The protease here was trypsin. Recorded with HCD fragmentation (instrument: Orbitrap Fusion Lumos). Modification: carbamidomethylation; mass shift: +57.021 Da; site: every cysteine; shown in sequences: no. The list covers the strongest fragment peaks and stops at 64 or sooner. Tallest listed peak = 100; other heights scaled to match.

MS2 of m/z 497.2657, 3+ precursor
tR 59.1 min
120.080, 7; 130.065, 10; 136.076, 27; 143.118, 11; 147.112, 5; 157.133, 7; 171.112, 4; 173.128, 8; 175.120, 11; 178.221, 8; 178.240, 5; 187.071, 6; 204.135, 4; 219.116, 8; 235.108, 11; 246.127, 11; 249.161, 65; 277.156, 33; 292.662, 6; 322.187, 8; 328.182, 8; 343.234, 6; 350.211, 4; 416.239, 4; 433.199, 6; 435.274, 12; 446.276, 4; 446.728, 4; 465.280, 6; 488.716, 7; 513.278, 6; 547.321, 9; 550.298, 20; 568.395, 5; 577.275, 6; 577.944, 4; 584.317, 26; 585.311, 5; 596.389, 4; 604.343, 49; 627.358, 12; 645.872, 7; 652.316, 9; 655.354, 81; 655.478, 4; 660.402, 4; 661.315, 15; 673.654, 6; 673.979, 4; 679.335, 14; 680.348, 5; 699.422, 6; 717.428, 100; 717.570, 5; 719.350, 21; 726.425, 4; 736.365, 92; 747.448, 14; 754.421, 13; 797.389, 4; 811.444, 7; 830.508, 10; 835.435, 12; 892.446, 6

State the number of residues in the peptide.
Its length is 13 residues.

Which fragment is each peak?
y6+ = 736.365 | b6+ = 655.354 | b5+ = 584.317 | y4+ = 550.298 | y5+ = 679.335 | b7+ = 754.421 | y7+ = 835.435 | y3+ = 435.274 | a6+ = 627.358 | y1+ = 175.120 | b6++ = 328.182 | y2+ = 322.187 | b8+ = 811.444 | imm F = 120.080 | b4+ = 513.278 | b5++ = 292.662 | a7+ = 726.425

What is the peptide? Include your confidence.
QRVEAAVGEDLFR
P(correct): 99%